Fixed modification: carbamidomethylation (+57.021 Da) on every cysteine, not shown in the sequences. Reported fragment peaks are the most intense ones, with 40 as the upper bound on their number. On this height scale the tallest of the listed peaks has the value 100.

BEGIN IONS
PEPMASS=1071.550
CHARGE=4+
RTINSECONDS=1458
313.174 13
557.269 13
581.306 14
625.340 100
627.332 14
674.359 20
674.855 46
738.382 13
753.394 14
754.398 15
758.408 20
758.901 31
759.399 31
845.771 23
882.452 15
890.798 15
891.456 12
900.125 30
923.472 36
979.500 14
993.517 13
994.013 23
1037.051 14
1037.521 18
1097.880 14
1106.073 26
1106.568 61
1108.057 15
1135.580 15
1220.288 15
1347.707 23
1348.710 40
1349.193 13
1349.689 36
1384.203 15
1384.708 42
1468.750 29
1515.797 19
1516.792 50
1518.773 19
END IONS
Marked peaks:
y(5)+: 625.340
y(5)++: 313.174
y(6)+ +Q(+0.98): 754.398
y(7)+ +Q: 882.452
y(11)+: 1348.710
y(11)++: 674.855
y(13)+ +PA: 1516.792
y(13)++: 758.901
b(5)+: 581.306
b(17)++: 993.517
b(19)++ +PQ: 1106.073
b(24)++: 1384.203
b(32)+++: 1220.288
y(9)-NH3+: 1106.568
internal PPQYA: 557.269
y(13)++ M+1: 759.399
b(17)++ M+1: 994.013
b(24)++ M+1: 1384.708
Interpretation: KLSDHPPTLPLQQHQHQPQPPQYAPAPQQLQQ(+0.98)PPQQR 30%; else KLSDHPPTLPLQQHQHQPQPPQYAPAPQQLQ(+0.98)QPPQQR 30%; else another sequence or form 40%
The doubt is over which residue is modified.

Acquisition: Sample organism: Homo sapiens. Virotrap traps protein complexes inside HIV-1 GAG-based virus-like particles released from HEK293T cells, avoiding cell lysis. Particles were purified and analysed by LC-MS/MS for several GAG-bait fusions (A20 with and without TNF, FADD, MYD88, NEMO, RNF41, TANK) against 19 unrelated control experiments. Small-molecule targets were also trapped using a GAG-eDHFR bait with methotrexate-linked simvastatin, tamoxifen or reversine versus DMSO. Experimental condition: strain: HEK293T; material: virus-like particles; genotype: GAG-unrelated bait (control). Digestion: trypsin. How were the ions fragmented? By HCD.